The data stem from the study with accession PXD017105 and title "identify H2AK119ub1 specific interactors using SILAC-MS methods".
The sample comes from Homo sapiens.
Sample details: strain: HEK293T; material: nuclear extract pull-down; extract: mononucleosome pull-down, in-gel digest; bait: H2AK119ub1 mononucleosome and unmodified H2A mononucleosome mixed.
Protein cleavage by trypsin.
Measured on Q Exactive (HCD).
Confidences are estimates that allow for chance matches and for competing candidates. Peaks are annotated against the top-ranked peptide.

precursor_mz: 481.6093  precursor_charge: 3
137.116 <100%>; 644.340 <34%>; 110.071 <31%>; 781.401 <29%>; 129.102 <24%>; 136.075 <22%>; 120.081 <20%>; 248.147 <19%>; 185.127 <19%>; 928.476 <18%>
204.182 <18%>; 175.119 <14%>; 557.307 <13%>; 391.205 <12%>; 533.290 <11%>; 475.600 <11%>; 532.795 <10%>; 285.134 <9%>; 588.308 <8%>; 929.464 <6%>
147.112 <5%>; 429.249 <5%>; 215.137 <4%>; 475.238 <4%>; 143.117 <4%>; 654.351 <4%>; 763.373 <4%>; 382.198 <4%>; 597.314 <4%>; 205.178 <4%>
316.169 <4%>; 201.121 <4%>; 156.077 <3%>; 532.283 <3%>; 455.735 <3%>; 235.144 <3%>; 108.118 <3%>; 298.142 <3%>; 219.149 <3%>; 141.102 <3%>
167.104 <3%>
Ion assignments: {"y1": 185.127, "y2": 316.169, "y3": 429.249, "y4": 557.307, "y5": 644.340, "y6": 781.401, "y6²⁺": 391.205, "y7": 928.476, "y8²⁺": 532.795, "y9²⁺": 597.314, "y6-H2O²⁺": 382.198, "y7-H2O²⁺": 455.735, "y9-H2O²⁺": 588.308, "prec-H2O³⁺": 475.600, "int FH": 285.134, "imm. H": 110.071, "imm. F": 120.081}
Peptide call: K(+8.01)IEK(+8.01)FHSQLMR(+10.01)
Posterior probability: 99%
Modified residues: a heavy SILAC label on K1, a heavy SILAC label on K4 and a heavy SILAC label on R11
Elemental formula: C45[13C]18H105N11[15N]8O16S
Precursor mass error: -0.9 ppm
Explained intensity: 46%
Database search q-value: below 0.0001
Source protein: Signal recognition particle 9 kDa protein (SRP9, P49458)
Position in protein: 61-71
Measured neutral mass: 1441.806 Da